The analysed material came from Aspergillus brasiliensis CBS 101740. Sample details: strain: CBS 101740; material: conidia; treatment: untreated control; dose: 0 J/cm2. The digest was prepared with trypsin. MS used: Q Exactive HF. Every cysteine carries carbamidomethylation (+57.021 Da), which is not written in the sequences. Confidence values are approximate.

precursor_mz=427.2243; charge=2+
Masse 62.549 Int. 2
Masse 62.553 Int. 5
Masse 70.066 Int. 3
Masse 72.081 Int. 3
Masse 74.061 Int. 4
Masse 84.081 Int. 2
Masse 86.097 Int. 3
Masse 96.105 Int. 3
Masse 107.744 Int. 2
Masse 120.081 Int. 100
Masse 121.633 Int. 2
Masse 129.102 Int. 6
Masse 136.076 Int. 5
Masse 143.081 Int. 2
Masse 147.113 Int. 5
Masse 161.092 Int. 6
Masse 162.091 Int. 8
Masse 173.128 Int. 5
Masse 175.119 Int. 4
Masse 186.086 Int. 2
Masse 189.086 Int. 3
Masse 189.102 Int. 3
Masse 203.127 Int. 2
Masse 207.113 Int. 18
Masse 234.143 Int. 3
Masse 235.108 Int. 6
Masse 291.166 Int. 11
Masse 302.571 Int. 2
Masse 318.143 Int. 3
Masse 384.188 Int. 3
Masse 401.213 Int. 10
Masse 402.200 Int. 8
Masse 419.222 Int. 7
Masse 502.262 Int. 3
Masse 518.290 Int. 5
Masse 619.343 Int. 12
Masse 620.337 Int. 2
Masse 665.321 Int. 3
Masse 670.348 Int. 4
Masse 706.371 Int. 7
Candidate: FSTVQGSK
Confidence: very strong
Modifications: none
Formula: C37H60N10O13
Calculated monoisotopic mass: 852.4341 Da
Mass error: -0.1 ppm
Share of listed intensity explained: 77%
Cleavages seen: 7 of 7
Source protein: Catalase (ASPBRDRAFT_130627, A0A1L9UD77)
Protein positions: 131-138
Protein's organism: Aspergillus brasiliensis
Measured neutral mass: 852.434 Da
Annotated peaks: imm V 72.081; imm T 74.061; imm K-17 84.081; imm F 120.081; y1-18 129.102; y1 147.113; internal-ST-28 161.092; internal-QG 186.086; internal-ST 189.086; a2 207.113; y2 234.143; b2 235.108; y3 291.166; b3-18 318.143; y4-18 401.213; y4-17 402.200; y4 419.222; y5 518.290; y6 619.343; y7 706.371